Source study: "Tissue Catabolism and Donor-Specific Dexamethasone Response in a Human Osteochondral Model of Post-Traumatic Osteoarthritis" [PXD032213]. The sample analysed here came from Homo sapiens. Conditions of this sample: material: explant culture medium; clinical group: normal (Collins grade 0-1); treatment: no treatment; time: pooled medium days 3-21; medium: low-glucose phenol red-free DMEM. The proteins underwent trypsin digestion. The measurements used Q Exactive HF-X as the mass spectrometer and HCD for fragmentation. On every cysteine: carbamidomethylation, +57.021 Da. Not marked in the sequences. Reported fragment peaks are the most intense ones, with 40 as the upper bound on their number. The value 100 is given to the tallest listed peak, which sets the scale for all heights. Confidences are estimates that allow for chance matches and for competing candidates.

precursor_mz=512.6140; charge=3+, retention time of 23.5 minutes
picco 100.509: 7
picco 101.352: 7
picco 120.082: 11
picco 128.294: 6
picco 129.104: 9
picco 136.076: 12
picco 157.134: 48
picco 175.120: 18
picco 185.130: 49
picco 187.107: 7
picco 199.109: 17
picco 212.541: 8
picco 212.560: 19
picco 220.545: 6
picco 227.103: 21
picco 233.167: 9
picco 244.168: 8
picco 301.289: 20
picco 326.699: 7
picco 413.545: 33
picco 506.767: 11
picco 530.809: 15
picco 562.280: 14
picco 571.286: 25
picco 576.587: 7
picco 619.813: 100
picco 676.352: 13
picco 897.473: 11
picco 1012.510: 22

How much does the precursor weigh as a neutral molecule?
The expression (m/z − 1.00728) × 3 evaluates to 1534.820 Da.

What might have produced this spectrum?
ALLPEDSGTHQVLR
Probability correct: 99%

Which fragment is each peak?
175.120	y_1
326.699	y_5^2
1012.510	y_9
506.767	y_9^2
571.286	y_10^2
619.813	y_11^2
413.545	y_11^3
676.352	y_12^2
185.130	b_2
562.280	y_10-H2O^2
157.134	a_2
199.109	internal PE-CO
227.103	internal PE